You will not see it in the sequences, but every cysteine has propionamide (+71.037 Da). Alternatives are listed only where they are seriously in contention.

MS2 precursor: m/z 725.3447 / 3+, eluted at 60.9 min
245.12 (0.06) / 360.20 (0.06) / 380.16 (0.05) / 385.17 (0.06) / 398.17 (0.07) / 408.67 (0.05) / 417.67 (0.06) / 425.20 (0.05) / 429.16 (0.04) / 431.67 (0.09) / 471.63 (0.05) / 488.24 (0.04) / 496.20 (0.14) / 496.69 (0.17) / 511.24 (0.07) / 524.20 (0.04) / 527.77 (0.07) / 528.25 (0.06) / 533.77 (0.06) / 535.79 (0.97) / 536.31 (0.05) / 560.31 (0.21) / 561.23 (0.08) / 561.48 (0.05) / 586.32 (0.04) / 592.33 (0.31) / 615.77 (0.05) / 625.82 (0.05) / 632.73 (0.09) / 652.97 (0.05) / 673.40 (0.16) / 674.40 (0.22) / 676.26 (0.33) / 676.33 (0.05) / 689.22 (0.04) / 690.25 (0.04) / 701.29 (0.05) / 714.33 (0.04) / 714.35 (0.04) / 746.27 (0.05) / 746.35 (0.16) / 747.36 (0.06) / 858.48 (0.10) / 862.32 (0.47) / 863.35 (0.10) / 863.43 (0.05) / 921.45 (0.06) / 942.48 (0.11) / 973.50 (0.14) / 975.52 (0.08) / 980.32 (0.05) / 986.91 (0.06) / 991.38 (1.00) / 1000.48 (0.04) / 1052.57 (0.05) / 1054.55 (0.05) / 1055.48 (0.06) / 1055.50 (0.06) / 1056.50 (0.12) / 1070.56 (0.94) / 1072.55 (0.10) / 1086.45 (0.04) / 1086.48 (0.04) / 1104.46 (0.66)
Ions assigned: 360.20 is y3 | 560.31 is y5 | 673.40 is y6 | 858.48 is y8 | 973.50 is y9 | 1070.56 is y10 | 535.79 is y10^2 | 592.33 is y11^2 | 561.23 is b5 | 676.26 is b6 | 862.32 is b7 | 431.67 is b7^2 | 991.38 is b8 | 496.20 is b8^2 | 1104.46 is b9 | 1086.45 is b9-18 | 398.17 is int(PDGQ)
ID: RDSSDDWEIPDGQITVGQR (very strong)
Molecular formula: C90H140N28O35
Bonds covered: 10 of 18
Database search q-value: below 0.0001
Source protein: Serine/threonine-protein kinase B-raf (BRAF, P15056)
Taxon: Homo sapiens
Precursor neutral mass: 2173.012 Da

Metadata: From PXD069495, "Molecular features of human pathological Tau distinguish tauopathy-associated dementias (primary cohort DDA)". Organism: Homo sapiens. The sample: material: cerebral cortex; clinical group: Alzheimer disease; extract: sarkosyl-insoluble fraction. The proteins were cleaved with trypsin. Acquisition was done on timsTOF Pro.